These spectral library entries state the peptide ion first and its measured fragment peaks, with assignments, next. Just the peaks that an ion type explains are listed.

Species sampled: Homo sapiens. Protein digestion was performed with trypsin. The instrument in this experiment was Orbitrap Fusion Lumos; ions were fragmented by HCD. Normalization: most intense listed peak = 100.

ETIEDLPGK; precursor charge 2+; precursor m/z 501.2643
102.055:7 a1
129.102:27 y1-H2O
147.113:16 y1
187.144:9 int TI-CO
203.103:9 a2
204.135:23 y2
213.088:14 b2-H2O
215.140:8 int TI
231.098:8 b2
243.135:10 int IE
301.188:100 y3
326.172:7 b3-H2O
358.163:11 int IED
414.273:17 y4
529.301:20 y5
640.333:14 y6-H2O
658.343:44 y6
771.428:18 y7
Assignment confidence: 0.90

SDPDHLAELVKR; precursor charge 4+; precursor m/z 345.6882
158.093:16 y1-NH3
175.072:16 a2
175.119:100 y1
203.066:8 b2
286.188:7 y2-NH3
303.214:20 y2
350.147:14 int PDH
402.284:24 y3
515.368:18 y4
644.409:12 y5
715.446:24 y6
828.529:13 y7
Assignment confidence: 0.99

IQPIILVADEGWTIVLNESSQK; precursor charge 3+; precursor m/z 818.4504
159.092:44 imm W
183.149:19 int PI-CO
211.144:31 int PI
215.139:15 int TI
225.123:21 y4 2+
227.176:12 int II
242.150:74 b2
324.229:32 int PII
362.204:25 y3
437.313:31 int PIIL
449.235:23 y4
536.381:25 int PIILV
565.369:24 b5
578.279:18 y5
678.460:20 b6
692.320:75 y6
777.524:14 b7
805.407:95 y7
904.474:100 y8
1017.559:52 y9
1118.607:75 y10
1149.654:15 b11
1361.705:19 y12
Assignment confidence: 0.99

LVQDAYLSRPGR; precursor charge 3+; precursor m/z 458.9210
136.076:13 imm Y
175.120:14 y1
185.165:51 a2
201.124:7 int LS
213.160:10 b2
329.194:11 y3
343.210:8 y6 2+
424.742:7 y7 2+
517.773:31 y9 2+
572.798:18 y10-H2O 2+
573.292:38 y10-NH3 2+
581.803:100 y10 2+
631.340:30 y11 2+
668.390:10 y6-NH3
690.341:5 b6
Assignment confidence: 0.99

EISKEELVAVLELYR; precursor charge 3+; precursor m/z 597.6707
175.118:21 y1
215.138:21 a2
243.135:22 b2
312.155:15 b3-H2O
451.265:24 y3
456.237:38 b8-NH3 2+
580.309:100 y4
587.303:25 b5
693.392:88 y5
792.458:42 y6
811.416:22 b7-H2O
829.426:24 b7
863.497:50 y7
928.497:15 b8
999.534:32 b9
Assignment confidence: 0.99